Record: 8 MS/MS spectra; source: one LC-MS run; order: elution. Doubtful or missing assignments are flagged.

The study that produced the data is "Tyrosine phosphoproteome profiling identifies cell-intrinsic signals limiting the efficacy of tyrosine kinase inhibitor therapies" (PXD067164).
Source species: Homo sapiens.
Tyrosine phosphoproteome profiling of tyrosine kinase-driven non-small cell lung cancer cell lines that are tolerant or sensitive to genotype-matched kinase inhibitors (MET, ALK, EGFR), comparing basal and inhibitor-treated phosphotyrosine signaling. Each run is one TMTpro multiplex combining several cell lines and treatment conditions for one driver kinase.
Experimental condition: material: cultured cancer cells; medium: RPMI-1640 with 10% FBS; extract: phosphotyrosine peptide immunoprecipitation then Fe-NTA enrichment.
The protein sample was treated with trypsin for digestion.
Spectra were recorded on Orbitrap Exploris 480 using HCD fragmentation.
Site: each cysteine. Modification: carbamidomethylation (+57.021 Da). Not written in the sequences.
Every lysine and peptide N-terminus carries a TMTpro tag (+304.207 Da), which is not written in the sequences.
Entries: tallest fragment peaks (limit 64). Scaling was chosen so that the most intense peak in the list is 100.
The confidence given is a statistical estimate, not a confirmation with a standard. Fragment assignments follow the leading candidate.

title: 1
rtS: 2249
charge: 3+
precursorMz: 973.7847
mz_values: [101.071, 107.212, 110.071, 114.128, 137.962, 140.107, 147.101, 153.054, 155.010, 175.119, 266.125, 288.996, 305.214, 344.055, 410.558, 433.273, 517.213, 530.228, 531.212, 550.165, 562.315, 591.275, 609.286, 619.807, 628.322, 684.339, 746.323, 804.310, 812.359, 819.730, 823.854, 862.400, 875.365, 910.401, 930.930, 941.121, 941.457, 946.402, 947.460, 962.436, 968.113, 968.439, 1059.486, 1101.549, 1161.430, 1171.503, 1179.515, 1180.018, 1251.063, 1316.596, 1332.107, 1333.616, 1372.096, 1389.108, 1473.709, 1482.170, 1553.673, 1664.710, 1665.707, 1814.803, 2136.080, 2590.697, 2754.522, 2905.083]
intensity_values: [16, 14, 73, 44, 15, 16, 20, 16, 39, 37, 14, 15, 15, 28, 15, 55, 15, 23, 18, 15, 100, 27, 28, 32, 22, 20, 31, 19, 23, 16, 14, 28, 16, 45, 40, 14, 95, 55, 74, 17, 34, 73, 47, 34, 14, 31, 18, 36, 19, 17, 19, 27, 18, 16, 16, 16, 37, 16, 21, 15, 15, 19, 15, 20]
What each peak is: immonium Q = 101.071 | immonium H = 110.071 | y1 = 175.119 | tag ion = 305.214 | b1 = 433.273 | b2 = 562.315 | b8 2+ = 619.807 | y5 = 746.323 | b13 2+ = 862.400 | y6 = 875.365 | b14 2+ = 930.930 | precursor-H3PO4 3+ = 941.121 | y7 = 946.402 | precursor-NH3 3+ = 968.113 | precursor-NH3 3+ iso1 = 968.439 | y8 = 1059.486 | b7 = 1101.549 | y20 2+ = 1179.515 | y20 2+ iso1 = 1180.018 | y13 = 1553.673 | y14-NH3 = 1664.710 | y14-NH3 iso1 = 1665.707
Suggested sequence: QEPQGQEHQGGENHLAENTLY[Phospho]R [99%]
PTMs: phosphorylation on Y21
Error: +1.8 ppm
Intensity explained: 46%
Protein's organism: Homo sapiens

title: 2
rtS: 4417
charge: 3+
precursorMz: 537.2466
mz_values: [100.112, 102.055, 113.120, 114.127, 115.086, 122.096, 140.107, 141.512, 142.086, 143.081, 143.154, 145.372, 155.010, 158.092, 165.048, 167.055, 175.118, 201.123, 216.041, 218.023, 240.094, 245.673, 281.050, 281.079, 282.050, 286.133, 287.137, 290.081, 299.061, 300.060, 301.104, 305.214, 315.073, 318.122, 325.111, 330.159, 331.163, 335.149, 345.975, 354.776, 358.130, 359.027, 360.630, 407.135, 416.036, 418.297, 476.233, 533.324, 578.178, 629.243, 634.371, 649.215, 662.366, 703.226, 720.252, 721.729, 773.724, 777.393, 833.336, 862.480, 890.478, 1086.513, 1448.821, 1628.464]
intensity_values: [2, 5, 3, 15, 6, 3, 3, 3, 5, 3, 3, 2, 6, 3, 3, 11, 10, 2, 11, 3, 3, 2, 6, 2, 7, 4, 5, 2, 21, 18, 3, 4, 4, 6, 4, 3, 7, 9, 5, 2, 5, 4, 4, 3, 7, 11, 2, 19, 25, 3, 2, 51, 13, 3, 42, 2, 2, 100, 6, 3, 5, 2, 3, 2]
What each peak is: immonium E = 102.055 | internal AA-CO = 115.086 | internal AA = 143.081 | y1-NH3 = 158.092 | y1 = 175.118 | immonium Y(ph) = 216.041 | y3-NH3 2+ = 281.079 | tag ion = 305.214 | internal AY[Phospho] = 315.073 | y2-NH3 = 318.122 | y4 2+ = 325.111 | y2 = 335.149 | y5 2+ = 360.630 | b1 = 418.297 | b2 = 533.324 | y3 = 578.178 | a3 = 634.371 | y4 = 649.215 | b3 = 662.366 | y5-NH3 = 703.226 | y5 = 720.252 | b4 = 777.393 | y6 = 833.336 | a5 = 862.480 | b5 = 890.478
Suggested sequence: LDEDLAAY[Phospho]CR [99%]
PTMs: phosphorylation on Y8
Error: +0.0 ppm
Intensity explained: 65%
Protein's organism: Homo sapiens

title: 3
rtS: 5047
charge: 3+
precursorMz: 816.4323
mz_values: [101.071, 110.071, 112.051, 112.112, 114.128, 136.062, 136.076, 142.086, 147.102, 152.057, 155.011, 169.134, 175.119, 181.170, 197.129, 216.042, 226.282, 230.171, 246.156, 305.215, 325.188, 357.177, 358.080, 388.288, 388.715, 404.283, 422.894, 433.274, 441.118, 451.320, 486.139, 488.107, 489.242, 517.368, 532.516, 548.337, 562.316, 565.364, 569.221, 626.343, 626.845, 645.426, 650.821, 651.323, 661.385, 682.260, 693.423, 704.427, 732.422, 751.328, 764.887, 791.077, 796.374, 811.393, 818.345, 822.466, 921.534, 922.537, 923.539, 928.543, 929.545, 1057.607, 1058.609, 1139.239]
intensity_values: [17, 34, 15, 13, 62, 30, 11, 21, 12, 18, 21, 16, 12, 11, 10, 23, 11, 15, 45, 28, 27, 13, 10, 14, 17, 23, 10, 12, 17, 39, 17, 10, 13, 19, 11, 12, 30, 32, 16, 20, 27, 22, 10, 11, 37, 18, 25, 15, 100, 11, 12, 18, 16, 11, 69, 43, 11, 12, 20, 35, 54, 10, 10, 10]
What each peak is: immonium Q = 101.071 | immonium Y = 136.076 | immonium Y(ph) = 216.042 | tag ion = 305.215 | internal PVQ = 325.188 | internal VEQ = 357.177 | b1 = 433.274 | y1 = 451.320 | internal QY[Phospho]N = 486.139 | y2-NH3 = 548.337 | b2 = 562.316 | y2 = 565.364 | b3 = 661.385 | internal PVQY[Phospho]N = 682.260 | y3 = 693.423 | a4 = 704.427 | b4 = 732.422 | y4 = 822.466 | y5 = 921.534 | y5 iso1 = 922.537 | b6 = 928.543
Suggested sequence: QEVAPVQY[Phospho]NIVEQNK [99%]
PTMs: phosphorylation on Y8
Error: -0.1 ppm
Intensity explained: 40%
Protein's organism: Homo sapiens

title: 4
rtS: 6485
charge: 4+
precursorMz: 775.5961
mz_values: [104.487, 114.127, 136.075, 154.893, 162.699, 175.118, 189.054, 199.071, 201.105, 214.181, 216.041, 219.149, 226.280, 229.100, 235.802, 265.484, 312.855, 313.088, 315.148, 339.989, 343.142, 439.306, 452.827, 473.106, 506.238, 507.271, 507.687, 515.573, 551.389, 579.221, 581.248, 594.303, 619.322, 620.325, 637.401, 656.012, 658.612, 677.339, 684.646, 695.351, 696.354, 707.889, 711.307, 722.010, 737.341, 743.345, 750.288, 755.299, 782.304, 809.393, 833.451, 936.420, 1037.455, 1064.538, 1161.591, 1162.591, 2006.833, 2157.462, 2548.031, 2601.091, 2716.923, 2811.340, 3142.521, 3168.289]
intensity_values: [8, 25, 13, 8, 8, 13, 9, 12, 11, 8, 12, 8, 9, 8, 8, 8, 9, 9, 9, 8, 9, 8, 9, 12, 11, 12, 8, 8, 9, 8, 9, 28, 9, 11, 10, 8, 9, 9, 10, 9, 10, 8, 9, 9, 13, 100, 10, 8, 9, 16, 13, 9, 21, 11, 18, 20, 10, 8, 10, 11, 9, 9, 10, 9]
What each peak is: immonium Y = 136.075 | y1 = 175.118 | immonium Y(ph) = 216.041 | internal PMN = 343.142 | internal DNY[Phospho] = 473.106 | y4 = 506.238 | b2 = 507.271 | b3 = 594.303 | y5 = 619.322 | b4-H2O = 677.339 | b4 = 695.351 | b5 = 809.393 | y7 = 833.451 | y10 = 1064.538 | y11 = 1161.591 | y11 iso1 = 1162.591
Suggested sequence: SDSTNSEDNY[Phospho]VPMNPGSSTLLAMER [85%] or SDSTNS[Phospho]EDNYVPMNPGSSTLLAMER [5%]
These differ only in where the modification sits.
PTMs: phosphorylation on Y10
Error: +0.6 ppm
Intensity explained: 28%
Protein's organism: Homo sapiens

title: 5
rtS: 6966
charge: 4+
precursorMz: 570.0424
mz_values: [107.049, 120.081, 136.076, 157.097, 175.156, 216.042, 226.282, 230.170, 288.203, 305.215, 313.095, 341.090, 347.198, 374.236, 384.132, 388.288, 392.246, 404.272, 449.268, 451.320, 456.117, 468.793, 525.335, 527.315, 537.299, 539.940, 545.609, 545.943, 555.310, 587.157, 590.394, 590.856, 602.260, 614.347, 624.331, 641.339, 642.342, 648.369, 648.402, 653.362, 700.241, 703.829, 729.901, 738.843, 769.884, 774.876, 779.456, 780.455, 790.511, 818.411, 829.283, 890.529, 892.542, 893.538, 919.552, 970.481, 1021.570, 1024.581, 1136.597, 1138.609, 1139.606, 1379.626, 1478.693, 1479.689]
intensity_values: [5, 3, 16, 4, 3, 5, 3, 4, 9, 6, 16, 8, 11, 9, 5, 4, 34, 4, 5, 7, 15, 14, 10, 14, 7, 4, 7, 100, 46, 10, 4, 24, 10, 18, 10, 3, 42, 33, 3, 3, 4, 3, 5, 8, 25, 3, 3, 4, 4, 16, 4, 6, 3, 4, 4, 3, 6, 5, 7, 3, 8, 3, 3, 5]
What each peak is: immonium Y = 136.076 | immonium Y(ph) = 216.042 | tag ion = 305.215 | internal PY[Phospho]-CO = 313.095 | internal PY[Phospho] = 341.090 | b1 = 392.246 | y4 2+ = 404.272 | y1 = 451.320 | internal PY[Phospho]D = 456.117 | y5 2+ = 468.793 | y6 2+ = 525.335 | a2 = 527.315 | b2-H2O = 537.299 | y10 3+ = 545.943 | b2 = 555.310 | internal PY[Phospho]DM = 587.157 | y2-NH3 = 590.394 | y7 2+ = 590.856 | a3 = 614.347 | b3-H2O = 624.331 | b3 = 642.342 | y8 2+ = 648.369 | internal PY[Phospho]DML = 700.241 | y9 2+ = 769.884 | y4-NH3 = 790.511 | y10 2+ = 818.411 | internal PY[Phospho]DMLE = 829.283 | y5-NH3 = 919.552
Suggested sequence: SYSPY[Phospho]DMLESIRK [99%]
PTMs: phosphorylation on Y5
Error: -0.2 ppm
Intensity explained: 74%

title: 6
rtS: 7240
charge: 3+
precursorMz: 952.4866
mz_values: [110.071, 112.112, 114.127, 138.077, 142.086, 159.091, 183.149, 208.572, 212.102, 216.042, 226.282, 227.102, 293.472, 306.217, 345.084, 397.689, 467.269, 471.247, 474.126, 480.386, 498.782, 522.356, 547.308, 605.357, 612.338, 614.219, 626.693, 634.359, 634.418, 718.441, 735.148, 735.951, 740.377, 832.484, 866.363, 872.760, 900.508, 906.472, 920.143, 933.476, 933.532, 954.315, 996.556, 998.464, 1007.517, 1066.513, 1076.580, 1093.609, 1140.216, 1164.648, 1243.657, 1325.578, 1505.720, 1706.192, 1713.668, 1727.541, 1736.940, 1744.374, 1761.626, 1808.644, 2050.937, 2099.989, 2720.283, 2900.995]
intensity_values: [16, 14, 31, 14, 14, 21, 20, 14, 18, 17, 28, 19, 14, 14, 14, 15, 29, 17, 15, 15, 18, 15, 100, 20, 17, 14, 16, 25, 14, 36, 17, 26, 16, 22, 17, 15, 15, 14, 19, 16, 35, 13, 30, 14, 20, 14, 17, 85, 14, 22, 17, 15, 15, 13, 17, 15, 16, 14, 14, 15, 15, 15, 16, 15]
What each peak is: immonium W = 159.091 | immonium Y(ph) = 216.042 | internal TY[Phospho]E = 474.126 | y9 2+ = 498.782 | y10 2+ = 547.308 | b3 = 605.357 | b4 = 718.441 | b5 = 832.484 | b6 = 933.532 | y9 = 996.556 | y10-NH3 = 1076.580 | y10 = 1093.609 | y11 = 1164.648 | b10 = 1505.720
Suggested sequence: NVSINTVTY[Phospho]EWAPPVQNQALAR [85%]
PTMs: phosphorylation on Y9
Error: +1.4 ppm
Intensity explained: 35%
Protein's organism: Homo sapiens

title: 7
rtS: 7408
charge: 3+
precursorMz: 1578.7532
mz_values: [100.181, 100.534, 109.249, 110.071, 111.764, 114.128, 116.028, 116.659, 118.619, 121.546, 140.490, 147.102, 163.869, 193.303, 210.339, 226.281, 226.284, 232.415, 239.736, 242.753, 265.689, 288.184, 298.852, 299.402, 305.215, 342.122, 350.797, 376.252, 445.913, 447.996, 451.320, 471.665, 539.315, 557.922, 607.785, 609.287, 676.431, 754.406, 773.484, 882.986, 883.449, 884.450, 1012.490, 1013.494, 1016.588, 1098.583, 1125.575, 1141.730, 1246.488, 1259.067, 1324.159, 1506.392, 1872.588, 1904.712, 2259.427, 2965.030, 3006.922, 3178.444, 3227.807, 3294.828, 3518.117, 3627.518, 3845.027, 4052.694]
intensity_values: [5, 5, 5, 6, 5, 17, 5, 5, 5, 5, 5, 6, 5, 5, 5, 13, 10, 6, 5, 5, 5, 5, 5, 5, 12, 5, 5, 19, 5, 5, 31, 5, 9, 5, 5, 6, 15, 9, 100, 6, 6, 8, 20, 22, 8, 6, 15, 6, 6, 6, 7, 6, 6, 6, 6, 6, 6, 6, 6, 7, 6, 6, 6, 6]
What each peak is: immonium H = 110.071 | tag ion = 305.215 | b1 = 376.252 | y1 = 451.320 | b2 = 539.315 | y3 = 676.431 | b4 = 754.406 | y4 = 773.484 | b5 = 883.449 | b6 = 1012.490 | b6 iso1 = 1013.494 | b7 = 1125.575
Suggested sequence: AYSQEEITQGFEETGDTLYAPY[Phospho]STHFQLQNQPPQK [35%] or AYSQEEITQGFEETGDTLY[Phospho]APYSTHFQLQNQPPQK [30%] or AYSQEEITQGFEETGDTLYAPYST[Phospho]HFQLQNQPPQK [5%]
These differ only in where the modification sits.

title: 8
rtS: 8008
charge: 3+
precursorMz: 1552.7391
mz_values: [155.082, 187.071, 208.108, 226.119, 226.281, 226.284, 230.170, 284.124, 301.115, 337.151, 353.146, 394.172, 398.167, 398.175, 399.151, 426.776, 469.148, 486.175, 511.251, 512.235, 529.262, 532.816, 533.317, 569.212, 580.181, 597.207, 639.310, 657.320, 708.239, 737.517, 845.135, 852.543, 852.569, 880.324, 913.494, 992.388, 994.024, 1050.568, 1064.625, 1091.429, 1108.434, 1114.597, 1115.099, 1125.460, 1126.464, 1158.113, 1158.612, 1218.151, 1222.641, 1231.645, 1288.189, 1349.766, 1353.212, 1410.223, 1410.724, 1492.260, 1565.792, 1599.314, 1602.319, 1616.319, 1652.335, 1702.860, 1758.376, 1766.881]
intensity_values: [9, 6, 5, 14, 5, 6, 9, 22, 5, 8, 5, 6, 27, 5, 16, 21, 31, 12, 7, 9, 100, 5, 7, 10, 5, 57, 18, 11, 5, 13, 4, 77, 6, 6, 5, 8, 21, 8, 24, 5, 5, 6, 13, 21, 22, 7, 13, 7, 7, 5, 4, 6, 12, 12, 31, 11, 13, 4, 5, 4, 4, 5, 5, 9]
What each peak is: internal PG = 155.082 | internal GE = 187.071 | internal PQ = 226.119 | internal PGE = 284.124 | internal GEN = 301.115 | internal PGEN = 398.167 | b2 2+ = 426.776 | internal PQY[Phospho] = 469.148 | y5-H2O = 511.251 | y5-NH3 = 512.235 | y5 = 529.262 | b4 2+ = 532.816 | b4 2+ iso1 = 533.317 | internal PQY[Phospho]Q = 597.207 | y6-H2O = 639.310 | y6 = 657.320 | b1 = 737.517 | b2 = 852.543 | b11 2+ = 994.024 | b12 2+ = 1050.568 | b4 = 1064.625 | y9-NH3 = 1108.434 | b13 2+ = 1114.597 | b13 2+ iso1 = 1115.099 | y9 = 1125.460 | y9 iso1 = 1126.464 | b14 2+ = 1158.113 | b14 2+ iso1 = 1158.612 | b15-H2O 2+ = 1222.641 | b15 2+ = 1231.645 | b16 2+ = 1288.189 | b6 = 1349.766 | b18 2+ = 1410.223 | b18 2+ iso1 = 1410.724
Suggested sequence: KDPDERPTFEYIQSFLEDYFTATEPQY[Phospho]QPGENL [90%]
PTMs: phosphorylation on Y27
Error: +0.8 ppm
Intensity explained: 75%
Protein's organism: Homo sapiens